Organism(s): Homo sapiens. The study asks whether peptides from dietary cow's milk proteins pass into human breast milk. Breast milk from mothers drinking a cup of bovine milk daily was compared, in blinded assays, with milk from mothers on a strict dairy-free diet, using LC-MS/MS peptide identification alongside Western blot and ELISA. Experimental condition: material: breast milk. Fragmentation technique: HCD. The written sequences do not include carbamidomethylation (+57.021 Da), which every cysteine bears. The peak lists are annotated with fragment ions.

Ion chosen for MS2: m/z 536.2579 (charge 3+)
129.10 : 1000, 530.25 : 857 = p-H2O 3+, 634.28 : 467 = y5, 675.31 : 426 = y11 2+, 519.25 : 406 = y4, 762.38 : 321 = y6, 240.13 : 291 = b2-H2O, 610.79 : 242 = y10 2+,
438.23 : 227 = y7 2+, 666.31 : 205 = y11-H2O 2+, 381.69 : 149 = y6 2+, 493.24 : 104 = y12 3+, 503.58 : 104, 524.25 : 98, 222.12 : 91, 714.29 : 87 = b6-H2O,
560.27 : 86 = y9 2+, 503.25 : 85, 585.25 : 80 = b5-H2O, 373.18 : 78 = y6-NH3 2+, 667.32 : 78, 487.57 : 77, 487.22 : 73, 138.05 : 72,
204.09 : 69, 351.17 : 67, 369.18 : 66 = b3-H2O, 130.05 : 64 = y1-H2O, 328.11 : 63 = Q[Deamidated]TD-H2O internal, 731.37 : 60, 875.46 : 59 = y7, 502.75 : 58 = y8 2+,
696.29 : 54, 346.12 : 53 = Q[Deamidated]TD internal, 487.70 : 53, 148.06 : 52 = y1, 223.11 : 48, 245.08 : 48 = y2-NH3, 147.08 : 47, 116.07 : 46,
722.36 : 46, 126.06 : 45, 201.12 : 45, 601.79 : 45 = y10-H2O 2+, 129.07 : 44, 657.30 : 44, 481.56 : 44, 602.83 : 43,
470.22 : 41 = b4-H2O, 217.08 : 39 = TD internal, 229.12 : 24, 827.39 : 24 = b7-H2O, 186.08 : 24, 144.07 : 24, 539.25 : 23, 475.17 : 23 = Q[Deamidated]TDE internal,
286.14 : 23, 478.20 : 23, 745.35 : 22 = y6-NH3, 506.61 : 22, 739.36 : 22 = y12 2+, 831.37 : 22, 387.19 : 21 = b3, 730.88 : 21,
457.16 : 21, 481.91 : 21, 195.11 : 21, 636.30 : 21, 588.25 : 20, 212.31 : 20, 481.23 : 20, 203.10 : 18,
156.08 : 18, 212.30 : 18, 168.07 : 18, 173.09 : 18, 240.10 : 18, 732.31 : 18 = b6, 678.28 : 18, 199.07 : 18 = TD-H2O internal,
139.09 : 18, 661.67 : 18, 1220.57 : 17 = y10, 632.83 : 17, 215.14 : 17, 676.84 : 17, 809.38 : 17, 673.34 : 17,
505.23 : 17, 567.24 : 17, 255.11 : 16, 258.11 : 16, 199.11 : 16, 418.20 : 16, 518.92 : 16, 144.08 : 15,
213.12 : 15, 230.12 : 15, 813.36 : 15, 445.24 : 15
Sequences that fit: {"EKQ[Deamidated]TDEIKDTRNE": "secure"}
Mods: deamidation on Q3; Molecular formula: C64H107N19O29; Calculated mass: 1605.7482 Da; Matched intensity: 60%; Source protein: Alpha-S1-casein (CSN1S1, P47710); Protein's organism: Homo sapiens; Measured neutral mass: 1605.752 Da; Residues whose order the peaks leave open: T10-N12